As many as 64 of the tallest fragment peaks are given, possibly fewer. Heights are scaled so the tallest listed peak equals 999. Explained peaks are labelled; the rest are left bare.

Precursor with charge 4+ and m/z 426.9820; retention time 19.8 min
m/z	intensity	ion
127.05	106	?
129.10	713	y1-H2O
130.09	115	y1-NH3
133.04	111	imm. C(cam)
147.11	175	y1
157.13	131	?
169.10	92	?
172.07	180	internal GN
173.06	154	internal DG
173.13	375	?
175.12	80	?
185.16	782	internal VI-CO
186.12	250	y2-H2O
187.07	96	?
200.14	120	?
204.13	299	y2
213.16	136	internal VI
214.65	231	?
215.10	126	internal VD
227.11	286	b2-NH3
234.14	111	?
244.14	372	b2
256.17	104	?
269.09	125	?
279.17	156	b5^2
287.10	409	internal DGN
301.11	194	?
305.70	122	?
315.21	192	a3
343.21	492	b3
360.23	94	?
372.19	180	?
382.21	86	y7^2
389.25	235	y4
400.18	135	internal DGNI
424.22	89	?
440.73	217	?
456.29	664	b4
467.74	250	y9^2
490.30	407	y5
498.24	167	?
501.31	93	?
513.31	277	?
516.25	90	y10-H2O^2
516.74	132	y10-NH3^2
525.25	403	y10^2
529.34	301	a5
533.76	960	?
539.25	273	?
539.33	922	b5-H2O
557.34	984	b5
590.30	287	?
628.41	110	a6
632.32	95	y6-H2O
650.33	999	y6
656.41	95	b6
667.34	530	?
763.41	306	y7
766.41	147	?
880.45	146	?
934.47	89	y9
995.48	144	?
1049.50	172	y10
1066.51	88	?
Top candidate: SRVITVDGNIC(+57.02)TGKGK - near certain, 99%
PTMs: carbamidomethylation on C11 | Elemental formula: C70H125N23O24S | Monoisotopic mass: 1703.8989 Da | Matched intensity: 67% | Cleavages seen: 12 of 15 | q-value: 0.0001 | From protein: NADH dehydrogenase [ubiquinone] 1 alpha subcomplex subunit 10, mitochondrial (NDUFA10, O95299) | Protein positions: 57-72 | Organism: Homo sapiens | Measured neutral mass: 1703.899 Da | Order not shown by the fragments: S1-R2, G8-N9, G13-K14

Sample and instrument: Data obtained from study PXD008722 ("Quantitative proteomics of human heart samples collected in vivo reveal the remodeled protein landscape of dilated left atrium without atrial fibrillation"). The sample is from Homo sapiens. Sample conditions: material: right atrium biopsy; clinical group: mitral valve regurgitation; fraction: 2. For digestion, trypsin was used. Instrument used: Q Exactive. Fragmentation used: HCD.